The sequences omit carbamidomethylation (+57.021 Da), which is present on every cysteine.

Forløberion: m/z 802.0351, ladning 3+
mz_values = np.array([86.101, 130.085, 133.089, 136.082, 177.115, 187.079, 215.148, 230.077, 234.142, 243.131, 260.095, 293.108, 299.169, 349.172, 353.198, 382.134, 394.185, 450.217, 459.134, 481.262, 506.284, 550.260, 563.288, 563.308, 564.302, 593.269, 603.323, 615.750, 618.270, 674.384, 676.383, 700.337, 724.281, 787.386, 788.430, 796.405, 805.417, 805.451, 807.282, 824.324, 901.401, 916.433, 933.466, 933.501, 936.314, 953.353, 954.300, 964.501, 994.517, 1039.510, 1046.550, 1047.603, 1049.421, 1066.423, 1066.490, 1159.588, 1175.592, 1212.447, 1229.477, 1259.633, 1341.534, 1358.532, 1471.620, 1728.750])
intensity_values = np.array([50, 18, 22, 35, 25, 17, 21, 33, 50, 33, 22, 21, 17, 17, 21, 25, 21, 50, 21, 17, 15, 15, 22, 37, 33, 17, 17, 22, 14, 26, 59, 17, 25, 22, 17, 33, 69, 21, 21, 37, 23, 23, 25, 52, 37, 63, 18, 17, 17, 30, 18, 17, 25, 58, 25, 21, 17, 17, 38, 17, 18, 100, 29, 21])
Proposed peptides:
- NDDNIDHEIYELQEILTN(deam)SK | very high, 99%
Formula: C102H158N26O41
Monoisotopic mass: 2403.1078 Da
Error: -10.1 ppm
Cleavages seen: 13 of 19
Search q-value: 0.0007
Measured neutral mass: 2403.083 Da
Residues whose order the peaks leave open: N1-D2, D3-H7, S19-K20
Fragment matches: y1-NH3+ at 130.085; b2+ at 230.077; y2+ at 234.142; internal EI at 243.131; y3+ at 349.172; internal DHE at 382.134; y4+ at 450.217; y5+ at 563.308; y6+ at 676.383; y7+ at 805.417; b7-NH3+ at 807.282; b7+ at 824.324; y8+ at 933.501; b8-NH3+ at 936.314; b8+ at 953.353; y16-H2O++ at 964.501; y9+ at 1046.550; b9-NH3+ at 1049.421; b9+ at 1066.423; y10+ at 1175.592; b10+ at 1229.477; b11-NH3+ at 1341.534; b11+ at 1358.532; b12+ at 1471.620; b14+ at 1728.750

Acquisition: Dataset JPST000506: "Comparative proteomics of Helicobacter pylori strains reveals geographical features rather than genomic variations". Sample conditions: organism: Helicobacter pylori. Proteins were digested with trypsin.